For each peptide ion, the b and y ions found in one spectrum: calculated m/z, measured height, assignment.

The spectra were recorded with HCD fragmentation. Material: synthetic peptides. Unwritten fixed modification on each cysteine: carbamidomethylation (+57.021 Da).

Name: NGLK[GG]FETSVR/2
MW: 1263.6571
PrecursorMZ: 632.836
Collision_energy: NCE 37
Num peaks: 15
172.072 22 b2
175.119 15 y1
274.187 3 y2
285.156 11 b3
361.219 7 y3
462.267 30 y4
490.762 5 y7(2+)
547.304 2 y8(2+)
575.814 2 y9(2+)
591.310 36 y5
738.378 100 y6
980.516 38 y7
991.484 1 b8
1093.600 4 y8
1150.621 2 y9

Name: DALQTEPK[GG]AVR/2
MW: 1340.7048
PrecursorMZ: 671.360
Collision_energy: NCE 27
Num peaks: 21
175.119 6 y1
187.071 19 b2
274.187 4 y2
300.155 25 b3
342.711 6 y5(2+)
345.224 7 y3
428.214 10 b4
457.756 2 y7(2+)
521.786 12 y8(2+)
529.262 9 b5
578.328 16 y9(2+)
587.362 2 y4
613.846 2 y10(2+)
658.304 4 b6
684.415 88 y5
813.458 37 y6
914.505 100 y7
997.495 1 b8
1042.564 42 y8
1155.648 3 y9
1167.600 1 b10

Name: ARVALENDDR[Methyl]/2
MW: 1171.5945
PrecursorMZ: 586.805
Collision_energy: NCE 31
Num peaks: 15
189.135 70 y1
228.146 15 b2
304.162 100 y2
327.214 3 b3
398.251 5 b4
511.335 7 b5
533.231 14 y4
640.378 15 b6
662.274 14 y5
754.421 5 b7
775.358 13 y6
846.395 24 y7
869.448 98 b8
945.464 34 y8
984.474 76 b9

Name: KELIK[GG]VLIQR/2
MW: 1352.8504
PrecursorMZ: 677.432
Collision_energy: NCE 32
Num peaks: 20
175.119 27 y1
258.145 16 b2
303.178 20 y2
371.229 22 b3
416.262 29 y3
435.780 4 y6(2+)
484.313 11 b4
492.322 8 y7(2+)
529.346 36 y4
548.864 10 y8(2+)
628.414 57 y5
726.451 17 b5
825.519 12 b6
870.552 100 y6
938.603 14 b7
983.636 65 y7
1051.687 8 b8
1096.720 77 y8
1179.746 4 b9
1225.763 49 y9

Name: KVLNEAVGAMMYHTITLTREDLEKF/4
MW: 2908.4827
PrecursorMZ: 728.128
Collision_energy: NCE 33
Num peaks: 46
166.086 100 y1
228.171 25 b2
292.674 4 b5(2+)
294.181 58 y2
328.192 8 b6(2+)
341.255 17 b3
406.237 8 b8(2+)
423.224 8 y3
441.756 8 b9(2+)
455.298 4 b4
507.276 4 b10(2+)
534.954 21 y13(3+)
536.308 12 y4
584.340 21 b5
589.309 8 y14(3+)
626.333 8 y10(2+)
632.989 4 y15(3+)
651.335 12 y5
655.377 42 b6
676.669 12 y16(3+)
682.875 12 y11(2+)
700.348 8 y17(3+)
722.857 17 b13(2+)
733.398 29 y12(2+)
752.378 12 y19(3+)
754.446 17 b7
773.381 17 b14(2+)
792.068 21 b21(3+)
801.928 42 y13(2+)
829.763 8 b22(3+)
829.923 8 b15(2+)
872.777 29 b23(3+)
882.504 29 b9
883.460 33 y14(2+)
915.475 17 b24(3+)
948.980 17 y15(2+)
987.513 8 b18(2+)
1013.545 17 b10
1014.500 25 y16(2+)
1078.529 50 y18(2+)
1128.064 17 y19(2+)
1144.585 8 b11
1163.582 8 y20(2+)
1251.658 8 y10
1307.649 8 b12
1308.662 8 b23(2+)

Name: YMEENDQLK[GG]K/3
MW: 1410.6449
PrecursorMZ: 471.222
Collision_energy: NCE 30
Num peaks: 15
147.113 73 y1
295.111 73 b2
373.214 6 y5(2+)
389.251 100 y2
424.154 39 b3
502.335 97 y3
553.196 21 b4
559.278 10 y8(2+)
630.393 25 y4
667.239 17 b5
745.420 32 y5
782.266 17 b6
859.463 38 y6
988.506 21 y7
1117.548 8 y8

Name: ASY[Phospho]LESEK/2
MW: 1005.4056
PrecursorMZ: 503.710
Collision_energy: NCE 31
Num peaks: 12
147.113 35 y1
159.076 33 b2
276.155 9 y2
363.187 61 y3
402.106 29 b3
468.192 87 y7(2+)
492.230 42 y4
515.190 12 b4
605.314 74 y5
644.233 4 b5
848.344 100 y6
935.376 71 y7

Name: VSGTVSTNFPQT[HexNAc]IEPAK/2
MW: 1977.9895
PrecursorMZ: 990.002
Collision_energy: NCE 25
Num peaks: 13
147.113 5 y1
187.108 6 b2
315.203 82 y3
345.177 35 b4
444.245 100 y4
531.277 7 b6
557.329 8 y5
632.325 4 b7
746.368 12 b8
893.436 32 b9
989.515 4 y7
1118.548 5 b11
1535.759 5 y12

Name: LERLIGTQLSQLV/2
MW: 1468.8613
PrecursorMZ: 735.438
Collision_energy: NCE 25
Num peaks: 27
118.086 4 y1
231.170 49 y2
243.134 4 b2
359.229 13 y3
399.235 7 b3
446.261 14 y4
456.269 17 b8(2+)
512.319 12 b4
512.811 32 b9(2+)
556.327 21 b10(2+)
559.345 7 y5
620.356 99 b11(2+)
625.403 58 b5
676.898 100 b12(2+)
682.425 8 b6
687.404 7 y6
783.472 18 b7
788.451 2 y7
845.473 9 y8
911.531 32 b8
958.557 4 y9
1024.615 48 b9
1071.641 2 y10
1111.647 29 b10
1227.742 1 y11
1239.706 52 b11
1352.790 2 b12

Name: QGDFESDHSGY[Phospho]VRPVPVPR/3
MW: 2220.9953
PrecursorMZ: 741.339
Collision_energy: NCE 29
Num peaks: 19
175.119 5 y1
186.087 9 b2
272.172 13 y2
301.114 17 b3
460.295 3 y8(2+)
468.293 12 y4
577.225 9 b5
610.321 29 y10(2+)
653.837 67 y11(2+)
664.414 21 y6
722.366 100 y12(2+)
779.284 3 b7
779.880 37 y13(2+)
823.396 84 y14(2+)
887.917 25 y15(2+)
916.343 3 b8
961.451 32 y16(2+)
1018.965 14 y17(2+)
1047.476 4 y18(2+)

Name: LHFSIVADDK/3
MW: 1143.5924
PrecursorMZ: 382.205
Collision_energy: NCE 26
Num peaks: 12
147.113 17 y1
224.606 3 y4(2+)
251.150 38 b2
262.140 68 y2
274.140 6 y5(2+)
377.167 26 y3
398.219 26 b3
448.204 100 y4
485.251 36 b4
547.272 36 y5
598.335 20 b5
697.403 2 b6

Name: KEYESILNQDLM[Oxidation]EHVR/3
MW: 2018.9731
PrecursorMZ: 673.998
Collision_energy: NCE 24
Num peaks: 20
175.119 50 y1
274.187 25 y2
400.708 50 y6(2+)
411.246 25 y3
522.251 25 y8(2+)
540.289 50 y4
579.272 75 y9(2+)
635.814 50 y10(2+)
637.283 25 b5
687.324 75 y5
735.872 50 y12(2+)
750.367 100 b6
800.408 75 y6
863.451 75 b7
873.904 25 b14(2+)
881.925 100 y14(2+)
915.435 75 y7
946.446 75 y15(2+)
977.494 25 b8
1157.537 25 y9

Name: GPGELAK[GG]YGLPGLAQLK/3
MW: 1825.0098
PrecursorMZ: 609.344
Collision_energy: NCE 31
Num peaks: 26
147.113 3 y1
155.081 9 b2
212.103 4 b3
260.197 2 y2
341.146 10 b4
363.729 87 y7(2+)
388.255 4 y3
420.271 2 y8(2+)
454.230 5 b5
459.293 7 y4
525.267 4 b6
550.790 1 b10(2+)
572.377 5 y5
629.398 22 y6
651.382 1 y11(2+)
686.901 1 y12(2+)
726.451 100 y7
743.443 2 y13(2+)
767.405 10 b7
836.475 1 y15(2+)
839.535 2 y8
896.556 7 y9
930.468 5 b8
987.489 12 b9
1059.620 5 y10
1100.573 15 b10

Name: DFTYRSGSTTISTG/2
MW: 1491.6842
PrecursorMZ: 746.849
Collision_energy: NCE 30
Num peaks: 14
177.087 64 y2
263.103 25 b2
264.119 45 y3
364.150 16 b3
558.751 13 b10(2+)
658.810 13 b12(2+)
683.315 20 b5
914.400 13 b8
966.485 8 y10
1015.448 28 b9
1116.496 100 b10
1229.580 98 b11
1230.596 56 y12
1316.612 34 b12